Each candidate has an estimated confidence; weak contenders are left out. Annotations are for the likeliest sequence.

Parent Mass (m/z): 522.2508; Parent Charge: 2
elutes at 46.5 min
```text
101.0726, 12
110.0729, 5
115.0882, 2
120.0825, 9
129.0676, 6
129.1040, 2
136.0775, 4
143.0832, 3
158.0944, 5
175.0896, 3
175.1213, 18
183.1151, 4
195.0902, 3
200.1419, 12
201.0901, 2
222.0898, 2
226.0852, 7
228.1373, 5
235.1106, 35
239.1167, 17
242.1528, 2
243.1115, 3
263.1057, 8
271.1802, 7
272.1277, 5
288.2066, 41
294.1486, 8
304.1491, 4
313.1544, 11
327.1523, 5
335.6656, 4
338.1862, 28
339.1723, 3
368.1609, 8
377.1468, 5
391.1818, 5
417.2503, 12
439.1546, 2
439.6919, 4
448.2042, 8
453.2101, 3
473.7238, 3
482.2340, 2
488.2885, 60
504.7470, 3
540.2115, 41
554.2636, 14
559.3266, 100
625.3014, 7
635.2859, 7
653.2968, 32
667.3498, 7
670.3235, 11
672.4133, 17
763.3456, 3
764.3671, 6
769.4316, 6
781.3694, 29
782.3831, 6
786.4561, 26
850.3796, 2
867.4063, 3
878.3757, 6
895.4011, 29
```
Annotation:
m/z 175.1213: y1
m/z 338.1862: y2
m/z 453.2101: y3
m/z 554.2636: y4
m/z 667.3498: y5
m/z 263.1057: b2
m/z 377.1468: b3
m/z 158.0944: y1-NH3
m/z 764.3671: y6-NH3
m/z 235.1106: a2
m/z 120.0825: Imm-F
m/z 136.0775: Imm-Y
ID: DFNITDYR, probability 0.99
Monoisotopic mass: 1042.4720 Da
Precursor mass error: +14.4 ppm
Share of listed intensity explained: 19%
Bonds covered: 6 of 7
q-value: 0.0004
Residues whose order the peaks leave open: D1-F2
Probably mixed in: THEGDLQNLAAEIR, charge 3, m/z 522.94; its peaks: b2 239.1167, y2 288.2066, b3 368.1609, y3 417.2503, y4 488.2885, b5 540.2115, y5 559.3266, b6 653.2968, y6 672.4133, y7 786.4561, b8 895.4011

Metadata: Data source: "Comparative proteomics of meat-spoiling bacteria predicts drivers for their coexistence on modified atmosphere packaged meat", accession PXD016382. Conditions of this sample: material: bacterial cells; medium: meat simulation medium; time: exponential growth phase. The protein sample was treated with trypsin for digestion. MS2 spectra: HCD, acquired on Q Exactive HF-X.